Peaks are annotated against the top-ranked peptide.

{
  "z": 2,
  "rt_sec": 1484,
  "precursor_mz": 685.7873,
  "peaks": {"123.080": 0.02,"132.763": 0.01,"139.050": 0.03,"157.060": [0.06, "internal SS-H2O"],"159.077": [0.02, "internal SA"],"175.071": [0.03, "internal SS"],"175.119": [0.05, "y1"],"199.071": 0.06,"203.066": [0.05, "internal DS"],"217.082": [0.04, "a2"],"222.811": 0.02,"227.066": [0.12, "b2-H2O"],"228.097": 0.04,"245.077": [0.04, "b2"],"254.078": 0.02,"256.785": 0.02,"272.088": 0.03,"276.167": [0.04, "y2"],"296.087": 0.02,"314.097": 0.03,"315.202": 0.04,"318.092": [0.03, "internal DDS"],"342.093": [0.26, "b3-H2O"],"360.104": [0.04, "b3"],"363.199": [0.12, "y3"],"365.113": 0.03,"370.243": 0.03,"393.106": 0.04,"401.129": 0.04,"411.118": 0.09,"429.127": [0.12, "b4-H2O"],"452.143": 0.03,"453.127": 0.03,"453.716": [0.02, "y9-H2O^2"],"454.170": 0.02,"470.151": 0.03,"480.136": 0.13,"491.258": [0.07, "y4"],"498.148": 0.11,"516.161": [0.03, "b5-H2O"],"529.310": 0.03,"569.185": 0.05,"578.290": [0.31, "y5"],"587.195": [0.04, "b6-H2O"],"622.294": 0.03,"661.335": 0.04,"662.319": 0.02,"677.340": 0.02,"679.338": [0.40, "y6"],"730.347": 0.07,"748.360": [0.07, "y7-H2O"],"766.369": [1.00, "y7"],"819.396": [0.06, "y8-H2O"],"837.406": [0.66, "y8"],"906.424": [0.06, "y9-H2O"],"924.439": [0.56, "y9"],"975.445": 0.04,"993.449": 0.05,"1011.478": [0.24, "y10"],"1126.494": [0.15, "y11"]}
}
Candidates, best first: {"EDDSSASTSQSTR": "confident"}
Mods: none | Monoisotopic mass: 1369.5593 Da | Error: +0.5 ppm | Backbone bonds with an ion: 11 of 12 | Order not shown by the fragments: E1-D2

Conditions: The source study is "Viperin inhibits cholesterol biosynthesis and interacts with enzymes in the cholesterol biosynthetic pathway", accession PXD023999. The sample analysed here came from Homo sapiens. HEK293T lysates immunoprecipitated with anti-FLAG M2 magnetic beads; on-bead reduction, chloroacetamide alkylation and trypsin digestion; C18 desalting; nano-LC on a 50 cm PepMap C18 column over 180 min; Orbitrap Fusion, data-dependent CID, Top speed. Proteins were digested with trypsin. Data were collected with HCD fragmentation on Orbitrap Fusion.